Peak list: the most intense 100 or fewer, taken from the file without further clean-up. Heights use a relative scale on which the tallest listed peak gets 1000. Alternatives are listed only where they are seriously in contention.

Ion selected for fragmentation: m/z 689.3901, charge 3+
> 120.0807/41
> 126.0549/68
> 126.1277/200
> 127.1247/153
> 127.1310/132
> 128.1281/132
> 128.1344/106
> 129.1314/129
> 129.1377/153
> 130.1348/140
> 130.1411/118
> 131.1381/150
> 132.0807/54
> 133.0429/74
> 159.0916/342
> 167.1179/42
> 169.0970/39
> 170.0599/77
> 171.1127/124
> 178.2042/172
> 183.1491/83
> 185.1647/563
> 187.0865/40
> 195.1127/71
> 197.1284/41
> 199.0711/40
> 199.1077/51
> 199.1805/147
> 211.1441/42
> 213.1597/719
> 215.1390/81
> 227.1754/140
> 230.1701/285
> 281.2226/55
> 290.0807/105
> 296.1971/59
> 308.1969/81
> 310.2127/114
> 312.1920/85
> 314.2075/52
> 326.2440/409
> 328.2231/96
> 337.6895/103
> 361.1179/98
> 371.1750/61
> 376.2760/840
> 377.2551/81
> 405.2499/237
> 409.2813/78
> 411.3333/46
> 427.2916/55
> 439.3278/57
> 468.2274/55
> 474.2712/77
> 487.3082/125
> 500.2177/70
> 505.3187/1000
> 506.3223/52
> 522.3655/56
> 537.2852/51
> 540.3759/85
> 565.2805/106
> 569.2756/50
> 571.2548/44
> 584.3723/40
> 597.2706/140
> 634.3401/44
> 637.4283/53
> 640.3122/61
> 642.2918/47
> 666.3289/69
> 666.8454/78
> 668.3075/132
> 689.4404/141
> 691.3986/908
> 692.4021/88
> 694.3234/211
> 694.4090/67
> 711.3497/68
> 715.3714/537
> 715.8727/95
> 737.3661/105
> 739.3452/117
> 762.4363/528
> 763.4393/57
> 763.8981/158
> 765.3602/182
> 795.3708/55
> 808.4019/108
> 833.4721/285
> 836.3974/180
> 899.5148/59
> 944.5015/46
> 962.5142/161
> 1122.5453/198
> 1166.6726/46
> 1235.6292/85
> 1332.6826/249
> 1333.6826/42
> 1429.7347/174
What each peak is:
376.2760,y1
505.3187,y2
691.3986,y3
762.4363,y4
833.4721,y5
962.5142,y6
1122.5453,y7
1235.6292,y8
1332.6826,y9
666.8454,y9++
1429.7347,y10
715.3714,y10++
763.8981,y11++
213.1597,b2
326.2440,b3
439.3278,b4
540.3759,b5
637.4283,b6
487.3082,y2-H2O
337.6895,y3-NH3++
944.5015,y6-H2O
522.3655,b5-H2O
185.1647,a2
411.3333,a4
167.1179,internal PP-CO
171.1127,internal TP-CO
183.1491,internal PL-CO
195.1127,internal PP
197.1284,internal IT-H2O
199.1077,internal TP
199.1805,internal IL-CO
211.1441,internal PL
215.1390,internal IT
227.1754,internal IL
290.0807,internal C(+57.02)E
308.1969,internal PPL
310.2127,internal LIT-H2O
312.1920,internal ITP
328.2231,internal LIT
361.1179,internal C(+57.02)EA
371.1750,internal PLC(+57.02)
405.2499,internal PPPL
468.2274,internal PPLC(+57.02)
500.2177,internal PLC(+57.02)E
565.2805,internal PPPLC(+57.02)
571.2548,internal PLC(+57.02)EA
597.2706,internal PPLC(+57.02)E
642.2918,internal PLC(+57.02)EAA
668.3075,internal PPLC(+57.02)EA
694.3234,internal PPPLC(+57.02)E
133.0429,imm(C(cam))
159.0916,imm(W)
230.1701,cleaved tag
126.1277,reporter ion
127.1247,reporter ion
127.1310,reporter ion
128.1281,reporter ion
128.1344,reporter ion
129.1314,reporter ion
129.1377,reporter ion
130.1348,reporter ion
130.1411,reporter ion
131.1381,reporter ion
506.3223,y2 iso1
692.4021,y3 iso1
715.8727,y10++ iso1
763.4393,y4 iso1
1333.6826,y9 iso1
Shortlist:
1. VILITPPPLC(+57.02)EAAWEK(+229.16) (confidence 99%)
Molecular formula: C94[13C]4H157N20[15N]O25S; Precursor error: -0.0 ppm; Explained intensity: 84%; Backbone bonds with an ion: 14 of 15; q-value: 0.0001; Protein: Isoamyl acetate-hydrolyzing esterase 1 homolog (Iah1, Q9DB29); Residues: 128-143; Organism: Mus musculus

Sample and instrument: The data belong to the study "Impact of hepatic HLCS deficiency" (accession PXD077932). Species of origin: Mus musculus. The digestion used trypsin. Setup: Orbitrap Fusion Lumos, HCD.